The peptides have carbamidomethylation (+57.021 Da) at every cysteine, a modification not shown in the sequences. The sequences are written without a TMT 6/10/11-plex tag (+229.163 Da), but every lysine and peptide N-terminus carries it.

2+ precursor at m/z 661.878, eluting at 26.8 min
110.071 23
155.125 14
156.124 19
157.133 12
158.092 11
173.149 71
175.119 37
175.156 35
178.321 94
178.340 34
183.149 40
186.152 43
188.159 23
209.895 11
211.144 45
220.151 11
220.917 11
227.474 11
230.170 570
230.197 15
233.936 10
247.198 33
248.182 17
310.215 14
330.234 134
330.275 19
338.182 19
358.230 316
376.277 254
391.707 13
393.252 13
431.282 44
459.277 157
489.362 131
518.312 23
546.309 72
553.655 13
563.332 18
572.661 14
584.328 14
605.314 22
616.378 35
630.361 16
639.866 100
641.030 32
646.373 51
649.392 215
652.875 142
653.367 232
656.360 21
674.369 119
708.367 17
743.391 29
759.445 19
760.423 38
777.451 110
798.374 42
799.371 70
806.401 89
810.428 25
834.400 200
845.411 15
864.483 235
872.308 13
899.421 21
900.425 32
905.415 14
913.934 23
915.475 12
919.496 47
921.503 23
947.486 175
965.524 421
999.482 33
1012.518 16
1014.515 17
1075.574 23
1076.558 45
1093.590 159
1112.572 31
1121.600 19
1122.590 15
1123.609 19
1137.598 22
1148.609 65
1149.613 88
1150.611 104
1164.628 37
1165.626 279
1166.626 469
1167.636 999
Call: QTSQCLK
Conf.: 0.99
Modified residues: only the fixed ones; Elemental formula: C50[13C]8H101N13[15N]2O17S; Theoretical neutral mass: 1321.7430 Da; From protein: Leucine--tRNA ligase, cytoplasmic (LARS1, Q9P2J5); Species: Homo sapiens; Observed mass: 1321.741 Da; Residues whose order the peaks leave open: none
Fragment ions: 230.170 = cleaved tag; 330.234 = a1; 358.230 = b1; 376.277 = y1; 431.282 = a2; 459.277 = b2; 489.362 = y2; 518.312 = a3; 546.309 = b3; 646.373 = a4; 649.392 = y3; 652.875 = prec-H2O²⁺; 653.367 = prec-NH3²⁺; 656.360 = b4-H2O; 674.369 = b4; 759.445 = y4-H2O; 760.423 = y4-NH3; 777.451 = y4; 806.401 = a5; 834.400 = b5; 864.483 = y5; 947.486 = b6; 965.524 = y6

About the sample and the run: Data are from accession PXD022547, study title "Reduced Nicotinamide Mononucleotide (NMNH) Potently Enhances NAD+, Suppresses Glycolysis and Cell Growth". The sample was sourced from Homo sapiens. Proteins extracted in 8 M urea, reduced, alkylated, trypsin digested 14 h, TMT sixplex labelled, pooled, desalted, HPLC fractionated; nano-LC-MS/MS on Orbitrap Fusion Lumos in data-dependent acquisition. Recorded for this sample: material: cultured cells. Proteins were proteolysed with trypsin. Precursors were fragmented using HCD; instrument: Orbitrap Fusion Lumos.